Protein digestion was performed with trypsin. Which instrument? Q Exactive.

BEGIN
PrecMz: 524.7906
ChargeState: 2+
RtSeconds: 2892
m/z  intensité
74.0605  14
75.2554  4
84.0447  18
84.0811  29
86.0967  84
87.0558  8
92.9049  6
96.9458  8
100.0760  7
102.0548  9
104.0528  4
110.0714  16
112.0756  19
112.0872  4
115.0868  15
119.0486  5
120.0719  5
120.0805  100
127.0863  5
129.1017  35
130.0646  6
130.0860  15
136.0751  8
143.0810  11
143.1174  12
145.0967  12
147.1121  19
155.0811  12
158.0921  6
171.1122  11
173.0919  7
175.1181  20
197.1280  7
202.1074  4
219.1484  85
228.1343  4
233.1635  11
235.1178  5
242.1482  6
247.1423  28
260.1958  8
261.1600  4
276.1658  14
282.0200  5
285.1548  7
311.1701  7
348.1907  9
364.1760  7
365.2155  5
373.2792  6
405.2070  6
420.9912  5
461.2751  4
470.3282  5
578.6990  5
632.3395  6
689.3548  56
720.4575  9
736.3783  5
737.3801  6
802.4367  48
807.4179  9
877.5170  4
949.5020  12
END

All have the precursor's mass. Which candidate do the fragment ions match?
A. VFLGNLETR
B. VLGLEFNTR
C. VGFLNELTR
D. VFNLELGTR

Which one? A, VFLGNLETR. b and y ions matched in the spectrum: 8 for A, 3 for B, 4 for C and 5 for D.

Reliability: high
Ion assignments: {"175.1181": "y_1", "276.1658": "y_2", "405.2070": "y_3", "632.3395": "y_5", "689.3548": "y_6", "802.4367": "y_7", "949.5020": "y_8", "247.1423": "b_2", "158.0921": "y_1-NH3", "219.1484": "a_2", "143.1174": "internal LG-CO", "171.1122": "internal LG", "228.1343": "internal NL", "233.1635": "internal FL-CO", "261.1600": "internal FL", "285.1548": "internal LGN", "74.0605": "immonium T", "84.0447": "immonium E-H2O", "86.0967": "immonium L/I", "87.0558": "immonium N", "102.0548": "immonium E", "112.0872": "immonium R-NH3", "120.0805": "immonium F"}